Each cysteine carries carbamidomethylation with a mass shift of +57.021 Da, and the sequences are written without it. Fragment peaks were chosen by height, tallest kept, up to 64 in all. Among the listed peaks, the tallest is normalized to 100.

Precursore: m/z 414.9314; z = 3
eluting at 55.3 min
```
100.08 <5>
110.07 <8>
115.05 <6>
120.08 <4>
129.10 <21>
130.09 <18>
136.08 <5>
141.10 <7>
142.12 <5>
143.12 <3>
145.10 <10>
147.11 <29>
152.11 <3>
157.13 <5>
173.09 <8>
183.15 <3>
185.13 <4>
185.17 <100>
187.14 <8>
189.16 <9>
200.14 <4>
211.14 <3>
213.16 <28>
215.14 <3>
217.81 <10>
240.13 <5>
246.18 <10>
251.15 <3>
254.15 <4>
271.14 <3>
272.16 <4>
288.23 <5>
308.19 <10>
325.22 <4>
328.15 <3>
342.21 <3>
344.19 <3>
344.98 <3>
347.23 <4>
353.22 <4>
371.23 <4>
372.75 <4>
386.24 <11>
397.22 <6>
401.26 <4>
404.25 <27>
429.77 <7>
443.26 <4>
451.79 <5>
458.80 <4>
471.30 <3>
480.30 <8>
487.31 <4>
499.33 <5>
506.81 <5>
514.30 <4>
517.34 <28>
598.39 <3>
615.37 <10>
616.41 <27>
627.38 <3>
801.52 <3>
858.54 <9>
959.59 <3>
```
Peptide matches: {"VIATK[GG]VLGTVK": "50%", "VLATK[GG]VLGTVK": "50%"}
The sequence fits with Ile and with Leu.
Annotation, assuming the first: [(129.10, "y1-H2O"), (130.09, "y1-NH3"), (145.10, "internal AT-CO"), (147.11, "y1"), (157.13, "internal IA-CO"), (173.09, "internal AT"), (185.13, "internal IA"), (185.17, "a2"), (213.16, "b2"), (246.18, "y2"), (254.15, "internal LGT-H2O"), (272.16, "internal LGT"), (342.21, "internal K[GG]V"), (344.19, "internal TK[GG]"), (347.23, "y3"), (371.23, "internal VLGT"), (386.24, "y4-H2O"), (404.25, "y4"), (429.77, "y7²⁺"), (443.26, "internal TK[GG]V"), (471.30, "y8-H2O²⁺"), (480.30, "y8²⁺"), (499.33, "y5-H2O"), (506.81, "y9-H2O²⁺"), (514.30, "internal ATK[GG]V"), (517.34, "y5"), (598.39, "y6-H2O"), (616.41, "y6"), (627.38, "b5"), (858.54, "y7"), (959.59, "y8")]

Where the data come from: The sample under study is from Homo sapiens. Recorded for this sample: strain: U2OS; material: cells; treatment: MG132 (proteasome inhibitor); dose: 10 µM; time: 4 h; medium: DMEM with 10% fetal bovine serum; extract: diGly (K-ε-GG) antibody enrichment; fraction: pool P1. Peptides were produced with trypsin as the protease. Data were collected with HCD fragmentation on Q Exactive.